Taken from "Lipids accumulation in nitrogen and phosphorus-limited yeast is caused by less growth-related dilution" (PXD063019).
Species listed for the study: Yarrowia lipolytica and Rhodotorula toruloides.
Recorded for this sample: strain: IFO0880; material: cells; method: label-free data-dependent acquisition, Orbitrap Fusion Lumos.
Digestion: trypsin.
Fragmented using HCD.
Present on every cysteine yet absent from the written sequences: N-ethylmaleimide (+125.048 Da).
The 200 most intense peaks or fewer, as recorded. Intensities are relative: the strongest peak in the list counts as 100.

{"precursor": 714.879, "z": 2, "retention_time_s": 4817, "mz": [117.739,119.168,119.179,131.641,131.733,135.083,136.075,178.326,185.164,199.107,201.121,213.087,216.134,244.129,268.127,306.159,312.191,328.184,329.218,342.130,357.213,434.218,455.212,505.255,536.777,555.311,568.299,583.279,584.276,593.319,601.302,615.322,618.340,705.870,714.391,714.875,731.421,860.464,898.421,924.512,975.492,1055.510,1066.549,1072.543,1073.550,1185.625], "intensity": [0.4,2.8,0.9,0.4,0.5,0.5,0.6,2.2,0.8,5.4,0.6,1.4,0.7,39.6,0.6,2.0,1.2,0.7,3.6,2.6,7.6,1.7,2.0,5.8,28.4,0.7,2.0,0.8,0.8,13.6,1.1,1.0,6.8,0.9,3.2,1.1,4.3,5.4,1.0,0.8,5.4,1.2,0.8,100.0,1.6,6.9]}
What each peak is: 306.159 -> y2 +MR, 434.218 -> y3 +Q, 505.255 -> y4 +A, 618.340 -> y5 +L, 731.421 -> y6 +L, 860.464 -> y7 +E, 975.492 -> y8 +D, 1072.543 -> y9 +P, 536.777 -> y9++, 1185.625 -> y10 +L, 593.319 -> y10++, 244.129 -> b3 +SGV, 357.213 -> b4 +L, 924.512 -> b9, 1055.510 -> y9-NH3, 216.134 -> a3, 329.218 -> a4, 705.870 -> precursor-H2O++, 714.875 -> precursor++, 213.087 -> int(PD), 342.130 -> int(PDE), 455.212 -> int(LPDE), 568.299 -> int(PDELL), 1073.550 -> y9 13C
First choice: SGVLPDELLAQMR 0.99
Formula: C61H105N17O20S; Explained intensity: 90%; Cleavages seen: 9 of 12; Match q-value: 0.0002; Neutral mass: 1427.743 Da; Order not fixed by the main ion series: S1-V3, M12-R13